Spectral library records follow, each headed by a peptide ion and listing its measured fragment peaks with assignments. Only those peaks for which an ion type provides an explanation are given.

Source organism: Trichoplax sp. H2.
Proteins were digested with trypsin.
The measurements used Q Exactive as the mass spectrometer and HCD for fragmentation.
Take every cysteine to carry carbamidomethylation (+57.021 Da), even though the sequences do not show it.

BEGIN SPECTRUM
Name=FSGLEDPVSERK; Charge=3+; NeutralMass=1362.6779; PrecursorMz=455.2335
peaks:
- 102.055 = 3 [imm(E)]
- 120.081 = 100 [imm(F)]
- 129.102 = 26 [y1-H2O]
- 130.086 = 3 [y1-NH3]
- 143.118 = 15 [int GL-CO]
- 147.113 = 9 [y1]
- 169.133 = 3 [int PV-CO]
- 171.113 = 4 [int GL]
- 187.108 = 4 [int VS]
- 197.127 = 3 [int PV]
- 207.113 = 20 [a2]
- 235.107 = 4 [b2]
- 286.184 = 3 [y2-NH3]
- 303.214 = 11 [y2]
- 358.163 = 3 [int LED]
- 358.208 = 12 [y6++]
- 519.288 = 12 [y4]
- 618.355 = 3 [y5]
- 715.405 = 15 [y6]
- 959.484 = 3 [y8]
END SPECTRUM
Estimated confidence: firm